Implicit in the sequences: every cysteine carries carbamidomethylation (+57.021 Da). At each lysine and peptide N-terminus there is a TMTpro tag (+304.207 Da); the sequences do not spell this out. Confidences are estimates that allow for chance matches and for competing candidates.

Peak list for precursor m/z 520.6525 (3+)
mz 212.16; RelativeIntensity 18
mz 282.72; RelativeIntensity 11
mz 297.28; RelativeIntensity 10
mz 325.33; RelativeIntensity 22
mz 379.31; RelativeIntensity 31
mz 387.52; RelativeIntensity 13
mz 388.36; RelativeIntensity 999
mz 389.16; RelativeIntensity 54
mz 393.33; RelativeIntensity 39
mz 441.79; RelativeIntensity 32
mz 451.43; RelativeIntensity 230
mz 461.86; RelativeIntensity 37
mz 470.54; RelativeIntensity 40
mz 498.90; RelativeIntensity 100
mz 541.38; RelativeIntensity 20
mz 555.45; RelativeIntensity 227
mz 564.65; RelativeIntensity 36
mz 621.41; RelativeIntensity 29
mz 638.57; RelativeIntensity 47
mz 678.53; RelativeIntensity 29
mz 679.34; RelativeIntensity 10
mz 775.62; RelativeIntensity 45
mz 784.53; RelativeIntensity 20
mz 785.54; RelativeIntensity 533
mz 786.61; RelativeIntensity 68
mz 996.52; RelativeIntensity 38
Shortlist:
1. GYLFPGGLK: very strong
Intensity explained: 93%
Bonds covered: 6 of 8
Protein's organism: Mus musculus
Measured neutral mass: 1558.936 Da
Cleavage: one end was not made by the enzyme
Residues whose order the peaks leave open: G1-L3
Annotation:
mz 212.16; RelativeIntensity 18; assignment none
mz 282.72; RelativeIntensity 11; assignment none
mz 297.28; RelativeIntensity 10; assignment none
mz 325.33; RelativeIntensity 22; assignment none
mz 379.31; RelativeIntensity 31; assignment y_5-H2O²⁺
mz 387.52; RelativeIntensity 13; assignment none
mz 388.36; RelativeIntensity 999; assignment y_5²⁺
mz 389.16; RelativeIntensity 54; assignment none
mz 393.33; RelativeIntensity 39; assignment b_4²⁺
mz 441.79; RelativeIntensity 32; assignment b_5²⁺
mz 451.43; RelativeIntensity 230; assignment y_1
mz 461.86; RelativeIntensity 37; assignment none
mz 470.54; RelativeIntensity 40; assignment b_6²⁺
mz 498.90; RelativeIntensity 100; assignment b_7²⁺
mz 541.38; RelativeIntensity 20; assignment none
mz 555.45; RelativeIntensity 227; assignment b_8²⁺
mz 564.65; RelativeIntensity 36; assignment y_2
mz 621.41; RelativeIntensity 29; assignment y_3
mz 638.57; RelativeIntensity 47; assignment b_3
mz 678.53; RelativeIntensity 29; assignment y_4
mz 679.34; RelativeIntensity 10; assignment y_4 13C
mz 775.62; RelativeIntensity 45; assignment y_5
mz 784.53; RelativeIntensity 20; assignment none
mz 785.54; RelativeIntensity 533; assignment b_4
mz 786.61; RelativeIntensity 68; assignment b_4 13C
mz 996.52; RelativeIntensity 38; assignment b_7

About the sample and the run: The sample comes from Mus musculus. Proteolysis was carried out with trypsin. Fragmentation by CID; spectra measured on Orbitrap Eclipse. Fragments were measured at unit resolution, so match them within 0.5 m/z.